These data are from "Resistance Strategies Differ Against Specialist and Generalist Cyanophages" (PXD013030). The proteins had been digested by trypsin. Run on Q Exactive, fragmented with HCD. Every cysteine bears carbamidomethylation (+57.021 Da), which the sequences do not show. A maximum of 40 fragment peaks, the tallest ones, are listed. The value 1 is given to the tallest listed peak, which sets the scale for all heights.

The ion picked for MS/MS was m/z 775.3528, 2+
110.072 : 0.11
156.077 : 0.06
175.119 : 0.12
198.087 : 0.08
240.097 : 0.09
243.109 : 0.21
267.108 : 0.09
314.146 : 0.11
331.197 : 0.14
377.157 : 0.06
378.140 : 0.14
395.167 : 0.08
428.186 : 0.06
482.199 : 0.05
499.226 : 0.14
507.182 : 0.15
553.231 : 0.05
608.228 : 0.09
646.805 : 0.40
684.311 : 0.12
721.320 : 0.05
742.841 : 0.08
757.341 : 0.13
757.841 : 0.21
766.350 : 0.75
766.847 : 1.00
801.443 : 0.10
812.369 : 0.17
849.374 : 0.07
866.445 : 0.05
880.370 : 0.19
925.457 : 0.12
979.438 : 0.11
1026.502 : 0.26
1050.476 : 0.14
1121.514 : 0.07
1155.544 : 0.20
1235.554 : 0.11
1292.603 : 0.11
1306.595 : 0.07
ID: QEHETLQSQYMR (confidence 99%)
Monoisotopic mass: 1548.6991 Da; Bonds covered: 7 of 11; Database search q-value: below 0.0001; Precursor neutral mass: 1548.691 Da
Matched peaks: 766.847 (precursor-17^2); 766.350 (precursor-18^2); 646.805 (y10^2); 1026.502 (y8); 1155.544 (y9); 812.369 (y6); 507.182 (b4-17); 378.140 (b3-17); 925.457 (y7); 684.311 (y5); 175.119 (y1); 110.072 (immonium H); 1292.603 (y10); 608.228 (b5-17); 267.108 (int(EH)); 240.097 (b2-18); 395.167 (b3); 849.374 (b7-17); 377.157 (b3-18); 721.320 (b6-17)